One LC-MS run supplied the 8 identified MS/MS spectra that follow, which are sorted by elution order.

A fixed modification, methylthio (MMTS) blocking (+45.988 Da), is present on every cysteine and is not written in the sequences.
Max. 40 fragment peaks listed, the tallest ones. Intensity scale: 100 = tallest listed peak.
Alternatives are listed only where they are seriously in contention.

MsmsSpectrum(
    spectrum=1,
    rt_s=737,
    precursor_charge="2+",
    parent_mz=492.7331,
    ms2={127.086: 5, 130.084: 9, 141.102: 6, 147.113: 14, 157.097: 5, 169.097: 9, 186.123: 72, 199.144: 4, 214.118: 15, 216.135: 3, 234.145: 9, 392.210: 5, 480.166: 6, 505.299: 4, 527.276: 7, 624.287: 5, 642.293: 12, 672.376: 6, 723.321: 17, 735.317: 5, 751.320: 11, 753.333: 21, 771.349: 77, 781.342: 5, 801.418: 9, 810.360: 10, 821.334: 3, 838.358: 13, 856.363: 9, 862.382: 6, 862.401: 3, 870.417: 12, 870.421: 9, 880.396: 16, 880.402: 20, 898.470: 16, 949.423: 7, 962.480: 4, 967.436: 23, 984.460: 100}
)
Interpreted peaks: y1 at 147.113, y2 at 234.145, y4 at 392.210, y5 at 505.299, y7 at 771.349, y8 at 870.417, b2 at 214.118, b4 at 480.166, b7 at 751.320, b8 at 838.358, y1-NH3 at 130.084, y2-H2O at 216.135, y7-H2O at 753.333, b8-NH3 at 821.334, a2 at 186.123, a8 at 810.360, parent at 984.460
Proposed peptide: NVEDLSASK + a sodium ion in place of a proton (+21.982 Da) (site open)
How sure: 90%

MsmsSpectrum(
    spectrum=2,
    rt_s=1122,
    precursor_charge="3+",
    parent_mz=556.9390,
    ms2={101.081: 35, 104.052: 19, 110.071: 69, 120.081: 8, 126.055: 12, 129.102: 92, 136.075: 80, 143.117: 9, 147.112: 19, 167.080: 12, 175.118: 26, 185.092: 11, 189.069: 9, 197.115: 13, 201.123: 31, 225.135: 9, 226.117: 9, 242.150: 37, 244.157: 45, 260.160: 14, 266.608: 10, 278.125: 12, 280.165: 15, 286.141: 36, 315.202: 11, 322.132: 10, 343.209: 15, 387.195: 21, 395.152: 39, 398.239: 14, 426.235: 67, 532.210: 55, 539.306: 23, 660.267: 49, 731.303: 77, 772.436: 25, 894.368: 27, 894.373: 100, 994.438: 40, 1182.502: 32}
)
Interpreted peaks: y1 at 175.118, y3 at 395.152, y4 at 532.210, y4++ at 266.608, y5 at 660.267, y6 at 731.303, y7 at 894.373, b2++ at 129.102, b7 at 772.436, internal GM at 189.069, M immonium at 104.052, H immonium at 110.071, Y immonium at 136.075
Proposed peptide: KKDIGMVYAQHCAR isolated at M+3
How sure: 99%

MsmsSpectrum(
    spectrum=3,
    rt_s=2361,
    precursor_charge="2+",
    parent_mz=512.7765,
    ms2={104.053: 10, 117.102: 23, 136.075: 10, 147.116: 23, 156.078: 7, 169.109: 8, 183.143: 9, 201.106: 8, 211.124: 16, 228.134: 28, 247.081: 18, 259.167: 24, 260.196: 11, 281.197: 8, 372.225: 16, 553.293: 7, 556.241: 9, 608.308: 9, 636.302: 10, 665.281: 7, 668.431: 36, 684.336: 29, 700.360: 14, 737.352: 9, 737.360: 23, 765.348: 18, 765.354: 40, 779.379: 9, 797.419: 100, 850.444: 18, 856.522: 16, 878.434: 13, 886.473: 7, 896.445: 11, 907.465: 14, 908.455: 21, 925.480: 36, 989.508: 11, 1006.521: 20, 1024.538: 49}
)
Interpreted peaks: y1 at 147.116, y2 at 260.196, y5 at 553.293, y6 at 684.336, y7 at 797.419, y8 at 925.480, b2 at 228.134, b7 at 765.354, b8 at 878.434, y8-H2O at 907.465, y8-NH3 at 908.455, a7 at 737.360, a8 at 850.444, M immonium at 104.053
Proposed peptide: VQLMAAELK + a sodium ion in place of a proton (+21.982 Da) (site open)
How sure: 90%

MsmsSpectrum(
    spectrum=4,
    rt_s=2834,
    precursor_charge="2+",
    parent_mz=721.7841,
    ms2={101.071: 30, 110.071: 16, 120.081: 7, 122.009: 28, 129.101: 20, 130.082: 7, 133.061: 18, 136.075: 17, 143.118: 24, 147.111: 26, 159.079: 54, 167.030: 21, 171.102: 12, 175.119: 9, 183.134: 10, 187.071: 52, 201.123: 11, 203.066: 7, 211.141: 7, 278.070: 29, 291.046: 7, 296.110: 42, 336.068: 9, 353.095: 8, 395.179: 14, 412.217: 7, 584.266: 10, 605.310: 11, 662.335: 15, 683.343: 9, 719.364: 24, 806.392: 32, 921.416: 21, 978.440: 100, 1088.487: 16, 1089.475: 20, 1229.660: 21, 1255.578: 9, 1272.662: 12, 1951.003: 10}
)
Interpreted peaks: y1 at 147.111, y2 at 296.110, y3 at 395.179, y5 at 605.310, y6 at 662.335, y7 at 719.364, y8 at 806.392, y9 at 921.416, y10 at 978.440, b2 at 187.071, b3 at 336.068, y1-H2O at 129.101, y11-H2O at 1088.487, y11-NH3 at 1089.475, a2 at 159.079, internal DS at 203.066, Q immonium at 101.071
Proposed peptide: DACQGDSGGPLVCK isolated at M+1
How sure: 99%

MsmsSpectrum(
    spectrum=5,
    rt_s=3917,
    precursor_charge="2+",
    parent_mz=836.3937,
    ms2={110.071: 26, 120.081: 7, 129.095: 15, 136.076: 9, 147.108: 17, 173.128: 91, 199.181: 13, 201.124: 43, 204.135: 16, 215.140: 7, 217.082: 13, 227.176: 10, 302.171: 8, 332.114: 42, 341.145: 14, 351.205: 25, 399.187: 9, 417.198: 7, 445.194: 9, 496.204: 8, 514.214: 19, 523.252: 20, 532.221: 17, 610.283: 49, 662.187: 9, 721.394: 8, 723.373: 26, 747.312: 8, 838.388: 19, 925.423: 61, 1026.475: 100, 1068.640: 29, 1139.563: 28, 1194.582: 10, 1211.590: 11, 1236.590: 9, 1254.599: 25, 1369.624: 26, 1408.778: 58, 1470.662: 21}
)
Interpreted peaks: y2 at 204.135, y3 at 351.205, y5 at 523.252, y6 at 610.283, y7 at 723.373, y8 at 838.388, y9 at 925.423, y10 at 1026.475, y11 at 1139.563, y12 at 1254.599, y13 at 1369.624, y14 at 1470.662, b2 at 201.124, b3 at 302.171, b4 at 417.198, b5 at 532.221, y12-H2O at 1236.590, b4-H2O at 399.187, b5-H2O at 514.214, a2 at 173.128, internal LT at 215.140, internal TD at 217.082, internal LTDD at 445.194, F immonium at 120.081
Proposed peptide: SLTDDLTSDISGDFGK isolated at M+1
How sure: 99%

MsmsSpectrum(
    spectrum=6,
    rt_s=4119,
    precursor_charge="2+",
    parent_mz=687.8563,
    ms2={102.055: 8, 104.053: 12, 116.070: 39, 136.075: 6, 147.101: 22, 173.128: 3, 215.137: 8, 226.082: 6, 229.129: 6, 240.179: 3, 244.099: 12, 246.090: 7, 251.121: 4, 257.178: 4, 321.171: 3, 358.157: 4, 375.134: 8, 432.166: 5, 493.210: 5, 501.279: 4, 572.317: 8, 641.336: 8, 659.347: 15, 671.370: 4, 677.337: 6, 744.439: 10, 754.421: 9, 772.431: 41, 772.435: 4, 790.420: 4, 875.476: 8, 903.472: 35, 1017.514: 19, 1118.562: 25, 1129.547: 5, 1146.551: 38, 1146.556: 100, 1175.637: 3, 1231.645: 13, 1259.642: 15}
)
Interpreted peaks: y1 at 116.070, b5 at 501.279, b6 at 572.317, b7 at 659.347, b8 at 772.431, b9 at 903.472, b10 at 1017.514, b11 at 1146.556, b12 at 1259.642, b7-H2O at 641.336, b7-H2O++ at 321.171, b8-H2O at 754.421, a8 at 744.439, a9 at 875.476, a11 at 1118.562, a12 at 1231.645, internal MN at 246.090, internal MNE at 375.134, E immonium at 102.055, M immonium at 104.053
Proposed peptide: RSSGLASIMNEIP
How sure: 99%

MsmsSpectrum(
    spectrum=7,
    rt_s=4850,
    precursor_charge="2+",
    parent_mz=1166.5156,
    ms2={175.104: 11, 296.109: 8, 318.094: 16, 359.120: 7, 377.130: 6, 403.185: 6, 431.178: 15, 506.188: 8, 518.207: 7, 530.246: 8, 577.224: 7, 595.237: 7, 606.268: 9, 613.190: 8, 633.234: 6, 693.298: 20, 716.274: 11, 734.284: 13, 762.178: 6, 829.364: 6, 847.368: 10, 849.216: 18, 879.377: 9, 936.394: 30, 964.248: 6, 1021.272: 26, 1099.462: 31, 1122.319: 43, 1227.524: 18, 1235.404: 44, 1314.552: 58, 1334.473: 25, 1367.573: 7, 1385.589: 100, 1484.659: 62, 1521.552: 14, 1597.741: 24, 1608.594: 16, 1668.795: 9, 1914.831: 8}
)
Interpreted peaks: y5 at 606.268, y6 at 693.298, y7 at 879.377, y8 at 936.394, y9 at 1099.462, y10 at 1227.524, y11 at 1314.552, y12 at 1385.589, y13 at 1484.659, y14 at 1597.741, y17 at 1914.831, b7 at 734.284, b8 at 847.368, y12-H2O at 1367.573, b7-H2O at 716.274, b8-H2O at 829.364, internal PCA at 318.094, internal PCAL at 431.178, internal PCALV at 530.246
Proposed peptide: LTDSPCALVASQYGWSGNMER isolated at M+1
How sure: 99%

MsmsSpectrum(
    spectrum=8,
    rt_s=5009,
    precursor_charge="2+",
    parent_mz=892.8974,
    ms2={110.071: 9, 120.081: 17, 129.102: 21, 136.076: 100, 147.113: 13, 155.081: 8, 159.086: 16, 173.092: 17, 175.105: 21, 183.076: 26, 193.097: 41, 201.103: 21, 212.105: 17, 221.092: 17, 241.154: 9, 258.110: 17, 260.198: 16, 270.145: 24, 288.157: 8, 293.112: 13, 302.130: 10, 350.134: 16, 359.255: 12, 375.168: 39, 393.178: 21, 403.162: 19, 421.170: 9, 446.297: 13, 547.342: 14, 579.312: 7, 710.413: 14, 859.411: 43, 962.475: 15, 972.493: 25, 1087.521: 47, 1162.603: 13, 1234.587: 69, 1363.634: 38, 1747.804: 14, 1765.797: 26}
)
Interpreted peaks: y1 at 147.113, y2 at 260.198, y4 at 446.297, y5 at 547.342, y6 at 710.413, y7 at 859.411, y8 at 972.493, y9 at 1087.521, y10 at 1234.587, y11 at 1363.634, b3 at 258.110, b4 at 421.170, y1-H2O at 129.102, b2-H2O at 183.076, b4-H2O at 403.162, a2 at 173.092, a4 at 393.178, internal GY-CO at 193.097, internal GY at 221.092, internal TSV-H2O at 270.145, internal TSV at 288.157, internal YE at 293.112, internal GYE at 350.134, F immonium at 120.081, Y immonium at 136.076
Proposed peptide: EAGYEFDICYTSVLK isolated at M+1
How sure: 99%

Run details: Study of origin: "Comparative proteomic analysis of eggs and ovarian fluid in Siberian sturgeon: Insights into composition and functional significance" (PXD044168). Origin (species): Acipenser baerii. Comparative proteomic study of eggs and ovarian fluid collected from the same five hormonally stimulated Siberian sturgeon females in the spawning season. The aim was to characterise the protein composition of both materials and identify differentially abundant proteins and their functions. Proteolytic enzyme: trypsin. Mass spectrometer used: Orbitrap Exploris 480.